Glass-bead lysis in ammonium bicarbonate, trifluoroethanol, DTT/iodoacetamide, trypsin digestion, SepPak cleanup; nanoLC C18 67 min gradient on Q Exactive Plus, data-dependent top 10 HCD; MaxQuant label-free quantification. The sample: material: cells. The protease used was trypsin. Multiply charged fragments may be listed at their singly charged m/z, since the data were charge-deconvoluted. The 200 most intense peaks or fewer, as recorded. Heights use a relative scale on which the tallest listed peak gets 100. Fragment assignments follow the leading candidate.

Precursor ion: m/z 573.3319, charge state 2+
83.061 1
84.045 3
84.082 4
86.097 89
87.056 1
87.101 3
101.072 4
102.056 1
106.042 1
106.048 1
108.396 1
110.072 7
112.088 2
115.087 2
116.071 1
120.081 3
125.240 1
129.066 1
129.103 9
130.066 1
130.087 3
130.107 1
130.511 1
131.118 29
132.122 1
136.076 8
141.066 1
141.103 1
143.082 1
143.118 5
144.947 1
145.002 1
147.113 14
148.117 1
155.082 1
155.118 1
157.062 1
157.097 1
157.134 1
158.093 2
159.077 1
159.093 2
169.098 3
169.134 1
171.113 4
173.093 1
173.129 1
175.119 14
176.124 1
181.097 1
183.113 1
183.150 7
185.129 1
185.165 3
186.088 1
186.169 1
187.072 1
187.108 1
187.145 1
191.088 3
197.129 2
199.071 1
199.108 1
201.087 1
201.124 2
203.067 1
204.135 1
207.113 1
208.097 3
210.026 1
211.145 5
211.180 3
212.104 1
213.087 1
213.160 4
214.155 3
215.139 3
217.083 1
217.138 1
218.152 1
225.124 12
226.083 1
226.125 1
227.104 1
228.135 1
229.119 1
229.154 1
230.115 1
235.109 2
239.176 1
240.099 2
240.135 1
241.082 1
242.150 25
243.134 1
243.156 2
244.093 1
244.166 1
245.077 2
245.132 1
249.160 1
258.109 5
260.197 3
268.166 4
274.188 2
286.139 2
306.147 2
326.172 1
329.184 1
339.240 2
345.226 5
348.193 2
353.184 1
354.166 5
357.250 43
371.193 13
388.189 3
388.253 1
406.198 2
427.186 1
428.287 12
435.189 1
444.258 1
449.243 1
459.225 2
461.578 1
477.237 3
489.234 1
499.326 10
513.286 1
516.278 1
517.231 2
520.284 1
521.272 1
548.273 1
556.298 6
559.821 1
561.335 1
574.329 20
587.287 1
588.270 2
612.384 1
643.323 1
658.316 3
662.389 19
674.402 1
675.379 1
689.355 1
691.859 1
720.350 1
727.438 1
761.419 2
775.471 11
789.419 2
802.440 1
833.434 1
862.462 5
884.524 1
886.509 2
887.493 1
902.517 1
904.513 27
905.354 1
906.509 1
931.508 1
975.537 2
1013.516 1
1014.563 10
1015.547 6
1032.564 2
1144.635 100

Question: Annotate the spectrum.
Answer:
147.11  y1 +K
260.20  y2 +I
357.25  y3 +P
428.29  y4 +A
499.33  y5 +A
662.39  y6 +Y
775.47  y7 +I
904.51  y8 +E
1032.56  y9 +Q
242.15  b2 +LQ
371.19  b3 +E
789.42  b7
129.10  y1-H2O
130.09  y1-NH3
339.24  y3-H2O
886.51  y8-H2O
887.49  y8-NH3
1014.56  y9-H2O
1015.55  y9-NH3
225.12  b2-NH3
353.18  b3-H2O
354.17  b3-NH3
214.16  a2
761.42  a7
115.09  AA-CO internal
141.10  AP-CO internal
143.08  AA internal
169.10  AP internal
183.15  PI-CO internal
207.11  YA-CO internal
211.15  PI internal
215.14  EI-CO internal
230.12  QE-CO internal
235.11  YA internal
240.10  QE-H2O internal
240.14  AAP internal
243.13  EI internal
258.11  QE internal
306.15  YAA internal
348.19  IYA internal
388.19  EIY-H2O internal
406.20  EIY internal
477.24  EIYA internal
84.05  imm. E-H2O
84.08  imm. K-NH3
86.10  imm. L/I
101.07  imm. Q
102.06  imm. E
136.08  imm. Y
87.10  imm. L/I M+1
130.11  y1-H2O M+1
148.12  y1 M+1
226.13  b2-NH3 M+1
243.16  b2 M+1

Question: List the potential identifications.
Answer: LQEIYAAPIK (secure)

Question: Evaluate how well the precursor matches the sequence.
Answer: Calculated m/z: 573.3319; error: 0.0 ppm.

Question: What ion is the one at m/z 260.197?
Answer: The peak at m/z 260.197 is assigned to y2, which represents the last 2 residues (IK), charge 1+.

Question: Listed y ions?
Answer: y1, y2, y3, y4, y5, y6, y7, y8 and y9.